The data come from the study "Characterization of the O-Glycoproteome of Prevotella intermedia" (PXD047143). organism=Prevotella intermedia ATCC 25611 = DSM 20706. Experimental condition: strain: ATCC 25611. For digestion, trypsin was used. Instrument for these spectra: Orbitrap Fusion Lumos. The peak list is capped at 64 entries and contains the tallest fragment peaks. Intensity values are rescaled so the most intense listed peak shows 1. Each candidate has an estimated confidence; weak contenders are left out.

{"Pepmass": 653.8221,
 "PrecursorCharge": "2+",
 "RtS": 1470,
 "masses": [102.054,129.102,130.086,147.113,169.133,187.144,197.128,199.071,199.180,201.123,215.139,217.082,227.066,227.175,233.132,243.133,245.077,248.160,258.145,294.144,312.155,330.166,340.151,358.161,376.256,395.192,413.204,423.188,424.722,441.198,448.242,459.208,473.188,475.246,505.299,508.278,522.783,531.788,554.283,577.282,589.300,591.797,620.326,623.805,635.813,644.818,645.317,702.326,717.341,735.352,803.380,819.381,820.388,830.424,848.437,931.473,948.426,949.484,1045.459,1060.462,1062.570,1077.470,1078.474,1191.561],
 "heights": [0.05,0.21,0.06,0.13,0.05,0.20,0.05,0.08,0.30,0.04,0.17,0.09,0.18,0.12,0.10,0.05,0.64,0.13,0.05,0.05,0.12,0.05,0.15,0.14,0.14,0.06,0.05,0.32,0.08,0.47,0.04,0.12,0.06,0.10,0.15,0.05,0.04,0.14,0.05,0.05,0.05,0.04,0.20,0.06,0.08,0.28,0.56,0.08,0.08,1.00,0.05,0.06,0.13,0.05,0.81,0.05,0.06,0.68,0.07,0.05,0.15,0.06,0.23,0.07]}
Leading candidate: EDLTIDDEKTK (99%)
PTMs: none
Theoretical neutral mass: 1305.6300 Da
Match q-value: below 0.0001
Measured neutral mass: 1305.630 Da
Order taken from the database: none
Ions assigned: 147.113: y_1 | 248.160: y_2 | 376.256: y_3 | 505.299: y_4 | 620.326: y_5 | 735.352: y_6 | 848.437: y_7 | 424.722: y_7++ | 949.484: y_8 | 475.246: y_8++ | 1062.570: y_9 | 531.788: y_9++ | 589.300: y_10++ | 245.077: b_2 | 358.161: b_3 | 459.208: b_4 | 129.102: y_1-H2O | 130.086: y_1-NH3 | 717.341: y_6-H2O | 830.424: y_7-H2O | 931.473: y_8-H2O | 522.783: y_9-H2O++ | 227.066: b_2-H2O | 340.151: b_3-H2O | 441.198: b_4-H2O | 554.283: b_5-H2O | 102.054: a_1 | 217.082: a_2 | 330.166: a_3 | 644.818: precursor-H2O++ | 187.144: LT-CO internal | 197.128: LT-H2O internal | 215.139: LT internal | 258.145: EK internal | 473.188: IDDE internal
Another precursor seems to contribute: ILEEGNAETAEK/2 at m/z 652.32, with 227.175: b_2 | 448.242: y_4 | 577.282: y_5 | 819.381: y_8 | 948.426: y_9 | 1077.470: y_10